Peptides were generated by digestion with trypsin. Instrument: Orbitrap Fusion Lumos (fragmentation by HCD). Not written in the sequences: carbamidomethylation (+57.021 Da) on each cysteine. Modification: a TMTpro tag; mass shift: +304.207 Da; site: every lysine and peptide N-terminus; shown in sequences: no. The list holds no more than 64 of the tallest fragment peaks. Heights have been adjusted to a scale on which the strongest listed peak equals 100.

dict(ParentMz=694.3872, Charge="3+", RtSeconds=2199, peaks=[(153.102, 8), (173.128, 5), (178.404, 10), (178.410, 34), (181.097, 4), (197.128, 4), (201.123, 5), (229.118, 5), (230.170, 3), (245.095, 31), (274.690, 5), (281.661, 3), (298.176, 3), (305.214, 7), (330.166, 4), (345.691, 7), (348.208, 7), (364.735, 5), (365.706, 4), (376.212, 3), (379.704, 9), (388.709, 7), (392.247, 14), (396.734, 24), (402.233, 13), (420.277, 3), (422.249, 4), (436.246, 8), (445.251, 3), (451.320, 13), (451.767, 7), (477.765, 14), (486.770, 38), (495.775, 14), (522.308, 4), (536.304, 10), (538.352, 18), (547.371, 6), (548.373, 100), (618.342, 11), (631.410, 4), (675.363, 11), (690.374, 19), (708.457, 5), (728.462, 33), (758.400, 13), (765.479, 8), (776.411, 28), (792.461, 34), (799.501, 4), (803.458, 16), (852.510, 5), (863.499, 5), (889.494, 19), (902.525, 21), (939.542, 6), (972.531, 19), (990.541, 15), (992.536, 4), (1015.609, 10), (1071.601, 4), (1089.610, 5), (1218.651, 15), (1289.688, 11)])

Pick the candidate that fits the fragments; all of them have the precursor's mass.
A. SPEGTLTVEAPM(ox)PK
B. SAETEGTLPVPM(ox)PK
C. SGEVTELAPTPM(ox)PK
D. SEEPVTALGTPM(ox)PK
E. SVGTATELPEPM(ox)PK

Option: A; peptide: SPEGTLTVEAPM(ox)PK. b and y ions matched: 17 for A, 8 for B, 9 for C, 9 for D and 8 for E.

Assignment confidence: confident, 99%
Interpreted peaks: [(451.32, "y1"), (548.37, "y2"), (274.69, "y2++"), (348.21, "y3++"), (792.46, "y4"), (396.73, "y4++"), (863.50, "y5"), (992.54, "y6"), (392.25, "b1"), (618.34, "b3"), (675.36, "b4"), (776.41, "b5"), (889.49, "b6"), (990.54, "b7"), (1089.61, "b8"), (1218.65, "b9"), (1289.69, "b10"), (631.41, "y3-CH4SO"), (728.46, "y4-CH4SO"), (364.74, "y4-CH4SO++"), (799.50, "y5-CH4SO"), (758.40, "b5-H2O"), (972.53, "b7-H2O"), (1071.60, "b8-H2O"), (173.13, "internal TV-CO"), (201.12, "internal TV"), (229.12, "internal VE"), (245.10, "internal PM(ox)"), (330.17, "internal TVE"), (305.21, "tag ion")]